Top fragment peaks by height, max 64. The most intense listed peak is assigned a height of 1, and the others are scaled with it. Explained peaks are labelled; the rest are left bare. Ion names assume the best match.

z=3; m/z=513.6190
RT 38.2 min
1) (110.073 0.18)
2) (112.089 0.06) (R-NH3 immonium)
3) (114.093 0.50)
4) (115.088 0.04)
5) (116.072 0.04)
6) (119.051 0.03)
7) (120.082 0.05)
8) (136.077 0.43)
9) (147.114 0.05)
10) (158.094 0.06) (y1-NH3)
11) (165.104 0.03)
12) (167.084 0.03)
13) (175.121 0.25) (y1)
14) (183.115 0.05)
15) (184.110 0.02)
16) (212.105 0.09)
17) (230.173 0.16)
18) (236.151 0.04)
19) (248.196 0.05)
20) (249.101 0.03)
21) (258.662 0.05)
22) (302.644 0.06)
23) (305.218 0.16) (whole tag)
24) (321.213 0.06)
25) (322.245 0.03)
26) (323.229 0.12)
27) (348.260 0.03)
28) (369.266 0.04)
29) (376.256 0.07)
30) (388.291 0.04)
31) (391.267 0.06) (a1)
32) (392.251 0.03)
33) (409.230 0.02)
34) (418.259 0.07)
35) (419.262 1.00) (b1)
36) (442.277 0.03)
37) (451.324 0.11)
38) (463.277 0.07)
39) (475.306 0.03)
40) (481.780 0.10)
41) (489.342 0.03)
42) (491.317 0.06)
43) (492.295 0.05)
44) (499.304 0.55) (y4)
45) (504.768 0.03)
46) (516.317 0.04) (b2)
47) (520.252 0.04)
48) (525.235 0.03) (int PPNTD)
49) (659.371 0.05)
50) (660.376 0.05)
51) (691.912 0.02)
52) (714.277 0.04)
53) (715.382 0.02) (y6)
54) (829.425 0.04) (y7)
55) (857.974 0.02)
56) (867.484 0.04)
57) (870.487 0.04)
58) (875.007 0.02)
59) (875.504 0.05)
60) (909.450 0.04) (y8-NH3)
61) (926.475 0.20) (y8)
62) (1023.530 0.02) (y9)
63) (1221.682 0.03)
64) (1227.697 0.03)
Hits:
1) [+304.2071]-NPPPNTDPNLR (0.99)
Molecular formula: C60[13C]7H108N18[15N]2O21
Matched intensity: 43%
Bonds covered: 7 of 10
From protein: Far upstream element (FUSE) binding protein 3 (Fubp3, Q3TIX6)
Residues: 393-403
Taxon: Mus musculus
Precursor neutral mass: 1537.835 Da
Order not shown by the fragments: T6-D7, P8-L10

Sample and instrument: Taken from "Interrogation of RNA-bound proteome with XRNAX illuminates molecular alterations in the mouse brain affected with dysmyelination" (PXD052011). The specimen is from Mus musculus. The study used XRNAX RNA-protein interactome capture after UV crosslinking of mouse brain homogenates to profile RNA-bound proteins in dysmyelinated (shiverer) brain compared with wild type, alongside whole brain proteomics. Homogenization by cryo-pulverization or Dounce homogenization was also compared. Samples were TMT-multiplexed, so each run holds several conditions. The sample: material: whole brain. Protein digestion was performed with trypsin. Spectra were recorded on Q Exactive HF-X using HCD fragmentation.